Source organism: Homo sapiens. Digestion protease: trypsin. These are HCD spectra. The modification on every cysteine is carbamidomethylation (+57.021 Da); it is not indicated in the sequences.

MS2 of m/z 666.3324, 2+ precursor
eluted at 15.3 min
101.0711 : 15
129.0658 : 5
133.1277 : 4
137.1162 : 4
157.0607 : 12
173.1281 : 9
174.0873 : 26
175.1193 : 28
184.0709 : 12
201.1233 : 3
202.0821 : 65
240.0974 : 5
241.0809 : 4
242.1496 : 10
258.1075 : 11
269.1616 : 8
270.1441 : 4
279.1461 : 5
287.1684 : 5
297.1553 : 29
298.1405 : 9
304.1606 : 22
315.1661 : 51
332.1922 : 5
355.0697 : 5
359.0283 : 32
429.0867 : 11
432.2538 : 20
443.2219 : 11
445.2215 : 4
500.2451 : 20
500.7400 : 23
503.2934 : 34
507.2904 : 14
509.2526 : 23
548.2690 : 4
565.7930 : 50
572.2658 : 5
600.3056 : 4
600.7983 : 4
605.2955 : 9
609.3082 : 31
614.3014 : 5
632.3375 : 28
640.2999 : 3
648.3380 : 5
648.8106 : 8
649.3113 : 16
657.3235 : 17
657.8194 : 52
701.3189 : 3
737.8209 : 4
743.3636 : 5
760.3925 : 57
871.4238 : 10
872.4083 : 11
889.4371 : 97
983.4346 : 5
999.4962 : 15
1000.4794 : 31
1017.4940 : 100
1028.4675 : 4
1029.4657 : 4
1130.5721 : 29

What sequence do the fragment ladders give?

At charge 2+, a precursor m/z of 666.3324 gives a neutral mass of 1330.650 Da.

The y ions, taken from the C-terminus, build up from water plus a proton (19.018):
y1 175.1193: +156.1015 = R
y2 304.1606: +129.0413 = E
y3 432.2538: +128.0932 = K
y4 503.2934: +71.0396 = A
y5 632.3375: +129.0441 = E
y6 760.3925: +128.0550 = Q
y7 889.4371: +129.0446 = E
y8 1017.4940: +128.0569 = Q
y9 1130.5721: +113.0781 = L/I
From the last y ion up to MH+: 201.09 = tentatively N + S, order unknown

b series, reading in from the N-terminus, initial value a proton (1.007):
b2 202.0821: +201.0748 = tentatively N + S, order unknown
b3 315.1661: +113.0840 = L/I
b4 443.2219: +128.0558 = Q
b5 572.2658: +129.0439 = E

What the steps support is (201.0748 Da)LQEQEAKER; they leave the rest open. L is written for L/I.

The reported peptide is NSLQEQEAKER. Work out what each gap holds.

NS accounts for the 201.0748 gap (calc. 201.075).
Calculated mass 1330.648 Da; observed 1330.650 Da.

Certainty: almost certain, 99%
What each peak is: Imm-Q 101.0711 | internal SL-CO 173.1281 | a2+ 174.0873 | y1+ 175.1193 | b2-H2O+ 184.0709 | internal SL 201.1233 | b2+ 202.0821 | internal QE-H2O 240.0974 | internal LQ 242.1496 | internal QE 258.1075 | a3+ 287.1684 | b3-H2O+ 297.1553 | b3-NH3+ 298.1405 | y2+ 304.1606 | b3+ 315.1661 | y3+ 432.2538 | b4+ 443.2219 | y7++ 445.2215 | y8-H2O++ 500.2451 | y8-NH3++ 500.7400 | y4+ 503.2934 | y8++ 509.2526 | y9++ 565.7930 | b5+ 572.2658 | y10-H2O++ 600.3056 | y10-NH3++ 600.7983 | y10++ 609.3082 | y5+ 632.3375 | precursor-H2O++ 657.3235 | precursor-NH3++ 657.8194 | y6-NH3+ 743.3636 | y6+ 760.3925 | y7-H2O+ 871.4238 | y7-NH3+ 872.4083 | y7+ 889.4371 | y8+ 1017.4940 | y9+ 1130.5721